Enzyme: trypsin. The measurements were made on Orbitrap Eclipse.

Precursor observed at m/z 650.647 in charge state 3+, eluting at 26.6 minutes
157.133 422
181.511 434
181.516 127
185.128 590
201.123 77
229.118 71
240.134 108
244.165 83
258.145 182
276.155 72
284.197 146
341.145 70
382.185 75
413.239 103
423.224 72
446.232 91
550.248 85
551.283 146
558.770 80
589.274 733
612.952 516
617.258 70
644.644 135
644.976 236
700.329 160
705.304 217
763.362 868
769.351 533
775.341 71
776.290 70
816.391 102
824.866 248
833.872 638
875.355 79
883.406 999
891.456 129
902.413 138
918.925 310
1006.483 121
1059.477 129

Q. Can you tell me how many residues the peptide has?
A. Length: 16 residues.

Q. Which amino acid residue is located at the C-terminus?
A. It is lysine (K).

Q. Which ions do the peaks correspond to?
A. 276.155 y2, 423.224 y3, 551.283 y4, 763.362 y6, 382.185 y6^2+, 891.456 y7, 446.232 y7^2+, 1006.483 y8, 705.304 y11^2+, 769.351 y12^2+, 833.872 y13^2+, 883.406 y14^2+, 589.274 y14^3+, 918.925 y15^2+, 612.952 y15^3+, 185.128 b2, 284.197 b3, 413.239 b4, 816.391 b7, 1059.477 b9, 700.329 b12^2+, 902.413 b15^2+, 258.145 y2-18, 558.770 y9-18^2+, 824.866 y13-18^2+, 157.133 a2, 644.644 parent-18^3+, 644.976 parent-17^3+, 201.123 internal-VE-28, 229.118 internal-VE, 341.145 internal-PDQ, 617.258 internal-PDQFE

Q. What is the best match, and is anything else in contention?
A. LAVEKC[Carbamidomethyl]DQDKPDQFEK
Certainty: 0.99